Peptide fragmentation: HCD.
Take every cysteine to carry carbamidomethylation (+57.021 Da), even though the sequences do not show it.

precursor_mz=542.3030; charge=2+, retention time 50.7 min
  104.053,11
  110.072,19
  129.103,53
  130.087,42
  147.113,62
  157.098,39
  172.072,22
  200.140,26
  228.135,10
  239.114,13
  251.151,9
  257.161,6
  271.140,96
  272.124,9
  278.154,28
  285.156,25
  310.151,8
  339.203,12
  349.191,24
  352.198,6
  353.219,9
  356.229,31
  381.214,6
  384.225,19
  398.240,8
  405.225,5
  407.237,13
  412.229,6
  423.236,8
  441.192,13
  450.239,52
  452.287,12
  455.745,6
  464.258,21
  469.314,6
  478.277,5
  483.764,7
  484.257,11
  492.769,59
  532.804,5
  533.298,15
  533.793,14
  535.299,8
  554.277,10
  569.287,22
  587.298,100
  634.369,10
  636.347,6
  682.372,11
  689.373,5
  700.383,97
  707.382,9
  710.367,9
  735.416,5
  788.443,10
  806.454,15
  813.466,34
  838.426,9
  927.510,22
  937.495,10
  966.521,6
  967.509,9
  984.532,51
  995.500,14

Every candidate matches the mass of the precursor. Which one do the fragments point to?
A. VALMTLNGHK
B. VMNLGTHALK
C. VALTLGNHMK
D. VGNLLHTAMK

D. b and y ions matched to peaks: 4 for A, 4 for B, 6 for C and 19 for D.

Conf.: 99%
Peak annotations: y5 at 587.298, y6 at 700.383, b3 at 271.140, y1 at 147.113, y9++ at 492.769, a2 at 129.103, y4 at 450.239, y9 at 984.532, y1-NH3 at 130.087, b2 at 157.098, y7 at 813.466, a4 at 356.229, y2 at 278.154, NL-CO internal at 200.140, GNL internal at 285.156, y3 at 349.191, y5-H2O at 569.287, GN internal at 172.072, y8 at 927.510, y8++ at 464.258, immonium H at 110.072, b4 at 384.225, b8 at 806.454, precursor-H2O++ at 533.298, precursor-NH3++ at 533.793, HTAM internal at 441.192, HT internal at 239.114, y7++ at 407.237, y9-NH3++ at 484.257, y6-H2O at 682.372, immonium M at 104.053, NL internal at 228.135, b6 at 634.369, b8-H2O at 788.443, b9 at 937.495, LH internal at 251.151, y9-NH3 at 967.509, LHTA internal at 423.236, HTA internal at 310.151, GNLL internal at 398.240, y9-H2O++ at 483.764, y9-H2O at 966.521, LHT internal at 352.198, y8-NH3++ at 455.745, b7 at 735.416, NLLH internal at 478.277